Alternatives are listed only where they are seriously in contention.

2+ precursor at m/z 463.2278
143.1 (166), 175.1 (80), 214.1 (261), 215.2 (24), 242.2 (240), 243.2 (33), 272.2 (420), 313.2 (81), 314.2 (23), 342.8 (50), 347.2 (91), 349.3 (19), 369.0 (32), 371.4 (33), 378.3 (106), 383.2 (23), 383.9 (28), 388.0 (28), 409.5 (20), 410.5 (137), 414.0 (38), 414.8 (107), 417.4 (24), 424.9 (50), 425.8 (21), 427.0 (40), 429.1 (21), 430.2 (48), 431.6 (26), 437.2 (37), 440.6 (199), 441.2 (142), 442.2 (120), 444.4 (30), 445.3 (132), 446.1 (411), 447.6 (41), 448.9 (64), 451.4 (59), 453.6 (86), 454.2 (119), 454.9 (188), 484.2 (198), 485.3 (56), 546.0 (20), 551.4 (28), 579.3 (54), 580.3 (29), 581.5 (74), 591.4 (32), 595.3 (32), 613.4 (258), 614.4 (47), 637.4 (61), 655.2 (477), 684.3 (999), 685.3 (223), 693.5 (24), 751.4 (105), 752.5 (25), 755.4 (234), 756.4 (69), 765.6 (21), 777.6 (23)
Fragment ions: 684.3 (y6), 272.2 (y2-18), 214.1 (a2), 613.4 (y5), 242.2 (b2), 755.4 (y7), 685.3 (y6+i), 484.2 (y4), 143.1 (a1), 454.2 (parent-18(2+)), 378.3 (y7(2+)), 751.4 (b7), 347.2 (y3), 313.2 (b3), 175.1 (y1), 756.4 (y7+i), 485.3 (y4+i), 579.3 (b5), 614.4 (y5+i), 595.3 (y5-18), 752.5 (b7+i)
ID: [Carbamidomethyl]-IAAEHGDR [highly likely, 85%]
Mods: carbamidomethylation on the N-terminus | Molecular formula: C37H60N14O14 | Calculated mass: 924.4413 Da | Precursor error: -0.3 ppm | Intensity explained: 55% | Bond coverage: 6 of 7 | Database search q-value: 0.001 | Source protein: Haloalkane dehalogenase 1 (dhmA1, P9WMS3) | Position in protein: 132-139 | Measured neutral mass: 924.441 Da | Residues whose order the peaks leave open: G6-D7

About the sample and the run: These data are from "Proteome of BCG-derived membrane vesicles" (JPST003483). The sample derives from Mycobacterium tuberculosis variant bovis BCG. Experimental condition: strain: BCG; material: membrane vesicles; extract: SDS-PAGE in-gel tryptic digest. The sample was digested using trypsin. Spectra were acquired on LTQ Orbitrap Velos Pro. Low-resolution MS/MS; allow 0.5 m/z on fragment masses.